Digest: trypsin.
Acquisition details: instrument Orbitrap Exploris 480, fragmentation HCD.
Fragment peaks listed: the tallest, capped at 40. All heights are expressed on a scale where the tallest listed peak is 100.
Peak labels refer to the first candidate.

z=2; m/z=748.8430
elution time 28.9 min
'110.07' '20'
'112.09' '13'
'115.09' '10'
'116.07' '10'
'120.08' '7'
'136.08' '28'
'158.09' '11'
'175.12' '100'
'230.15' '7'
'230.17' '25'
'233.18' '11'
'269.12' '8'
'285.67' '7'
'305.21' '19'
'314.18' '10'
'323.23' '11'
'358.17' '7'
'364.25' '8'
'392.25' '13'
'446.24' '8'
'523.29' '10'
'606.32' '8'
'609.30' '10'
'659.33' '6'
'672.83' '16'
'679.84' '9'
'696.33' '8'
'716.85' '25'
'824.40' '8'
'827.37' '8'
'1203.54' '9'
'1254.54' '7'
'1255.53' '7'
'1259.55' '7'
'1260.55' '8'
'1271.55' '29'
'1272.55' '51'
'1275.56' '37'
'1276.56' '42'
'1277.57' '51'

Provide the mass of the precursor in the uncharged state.
1495.671 Da, i.e. (m/z − 1.00728) × 2.

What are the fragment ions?
y1+ 175.12, y4+ 446.24, y5+ 609.30, y6+ 696.33, y7+ 827.37, b1+ 392.25, b2+ 523.29, y1-NH3+ 158.09, y3-NH3+ 358.17, b3-CH4SO+ 606.32, b5-CH4SO+ 824.40, a1+ 364.25, parent-CH4SO++ 716.85, imm(R-NH3) 112.09, imm(Y) 136.08, cleaved tag 305.21

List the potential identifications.
[+304.2071]-SMM[+15.9949]MSYAAER, 0.90